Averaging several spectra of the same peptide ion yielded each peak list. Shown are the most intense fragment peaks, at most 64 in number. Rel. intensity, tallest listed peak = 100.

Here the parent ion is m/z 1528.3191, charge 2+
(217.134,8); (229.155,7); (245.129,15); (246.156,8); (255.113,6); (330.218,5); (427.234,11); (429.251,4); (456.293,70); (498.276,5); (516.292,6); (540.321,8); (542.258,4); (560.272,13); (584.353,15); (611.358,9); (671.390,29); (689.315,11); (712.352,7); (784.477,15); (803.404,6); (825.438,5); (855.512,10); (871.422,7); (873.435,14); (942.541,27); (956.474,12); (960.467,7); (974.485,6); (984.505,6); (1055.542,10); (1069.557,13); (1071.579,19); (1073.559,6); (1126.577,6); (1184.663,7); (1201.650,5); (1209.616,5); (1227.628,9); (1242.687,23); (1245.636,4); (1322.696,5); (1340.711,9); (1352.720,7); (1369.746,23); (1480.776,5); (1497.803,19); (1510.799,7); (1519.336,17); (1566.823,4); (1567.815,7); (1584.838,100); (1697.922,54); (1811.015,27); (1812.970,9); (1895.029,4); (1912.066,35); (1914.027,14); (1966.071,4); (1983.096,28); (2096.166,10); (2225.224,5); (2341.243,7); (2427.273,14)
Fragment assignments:
ion	m/z
y2 +AR	246.16
y4 +PL	456.29
y5 +Q	584.35
y6 +S	671.39
y7 +L	784.48
y8 +A	855.51
y9 +S	942.54
y10 +E	1071.58
y11 +L	1184.66
y13 +QG	1369.75
y14 +Q	1497.80
y15 +S	1584.84
y16 +I	1697.92
y17 +L	1811.02
y18 +T	1912.07
y19 +A	1983.10
y20 +L	2096.17
y21 +E	2225.22
y23 +SD	2427.27
b5	516.29
b9	960.47
b10 +L	1073.56
b12 +AT	1245.64
y13-NH3	1352.72
y14-NH3	1480.78
y15-H2O	1566.82
y15-NH3	1567.82
y18-NH3	1895.03
y19-NH3	1966.07
b5-H2O	498.28
b6-H2O	611.36
b10-H2O	1055.54
b11-H2O	1126.58
b12-H2O	1227.63
b13-H2O	1340.71
prec-H2O²⁺	1519.34
int PF-CO	217.13
int PF	245.13
int QQGL	427.23
int PFISD	560.27
int PFISDE	689.32
First choice: ASLPFISDELATLISQQGLESALSQPLAR (99%)
PTMs: none
Elemental formula: C135H223N35O45
Theoretical neutral mass: 3054.6237 Da
Bonds covered: 20 of 28

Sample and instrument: Sample: Escherichia coli. The fragments were produced by HCD.